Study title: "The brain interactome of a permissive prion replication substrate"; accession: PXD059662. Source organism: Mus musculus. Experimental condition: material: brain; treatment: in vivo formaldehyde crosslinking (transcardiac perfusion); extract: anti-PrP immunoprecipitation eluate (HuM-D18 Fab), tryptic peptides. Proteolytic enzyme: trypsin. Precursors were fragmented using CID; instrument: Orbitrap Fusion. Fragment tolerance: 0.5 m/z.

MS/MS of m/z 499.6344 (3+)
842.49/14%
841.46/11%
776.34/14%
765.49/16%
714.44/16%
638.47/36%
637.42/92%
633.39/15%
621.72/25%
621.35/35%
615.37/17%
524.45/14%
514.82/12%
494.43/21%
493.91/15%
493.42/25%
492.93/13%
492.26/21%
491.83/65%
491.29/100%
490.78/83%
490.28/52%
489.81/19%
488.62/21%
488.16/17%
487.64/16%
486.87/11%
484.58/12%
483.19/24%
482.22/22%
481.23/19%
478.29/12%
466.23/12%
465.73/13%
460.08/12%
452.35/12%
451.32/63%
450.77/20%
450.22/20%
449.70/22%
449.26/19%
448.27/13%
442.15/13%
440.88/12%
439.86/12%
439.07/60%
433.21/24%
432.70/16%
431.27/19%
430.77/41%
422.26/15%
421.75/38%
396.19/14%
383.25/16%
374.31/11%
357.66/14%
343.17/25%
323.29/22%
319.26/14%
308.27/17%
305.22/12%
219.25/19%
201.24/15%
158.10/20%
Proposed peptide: EAK[iTRAQ8plex]VQWK[iTRAQ8plex]
How sure: 95%
Calculated monoisotopic mass: 1495.8972 Da
Mass error: -10.6 ppm
Matched intensity: 23%
Bonds covered: 4 of 6
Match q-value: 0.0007
Observed mass: 1495.881 Da
Residues the ladder does not order: E1-K3
Fragment annotation:
842.49/14% = unknown
841.46/11% = unknown
776.34/14% = unknown
765.49/16% = y3
714.44/16% = unknown
638.47/36% = y2 M+1
637.42/92% = y2
633.39/15% = b3
621.72/25% = unknown
621.35/35% = unknown
615.37/17% = b3-H2O
524.45/14% = unknown
514.82/12% = unknown
494.43/21% = unknown
493.91/15% = precursor-H2O+++
493.42/25% = unknown
492.93/13% = unknown
492.26/21% = unknown
491.83/65% = unknown
491.29/100% = unknown
490.78/83% = unknown
490.28/52% = unknown
489.81/19% = unknown
488.62/21% = unknown
488.16/17% = unknown
487.64/16% = unknown
486.87/11% = unknown
484.58/12% = unknown
483.19/24% = unknown
482.22/22% = unknown
481.23/19% = unknown
478.29/12% = unknown
466.23/12% = unknown
465.73/13% = unknown
460.08/12% = unknown
452.35/12% = y1 M+1
451.32/63% = y1
450.77/20% = unknown
450.22/20% = unknown
449.70/22% = unknown
449.26/19% = unknown
448.27/13% = unknown
442.15/13% = unknown
440.88/12% = unknown
439.86/12% = unknown
439.07/60% = unknown
433.21/24% = unknown
432.70/16% = y4++
431.27/19% = unknown
430.77/41% = b5++
422.26/15% = unknown
421.75/38% = b5-H2O++
396.19/14% = unknown
383.25/16% = unknown
374.31/11% = unknown
357.66/14% = unknown
343.17/25% = unknown
323.29/22% = unknown
319.26/14% = unknown
308.27/17% = unknown
305.22/12% = unknown
219.25/19% = unknown
201.24/15% = unknown
158.10/20% = unknown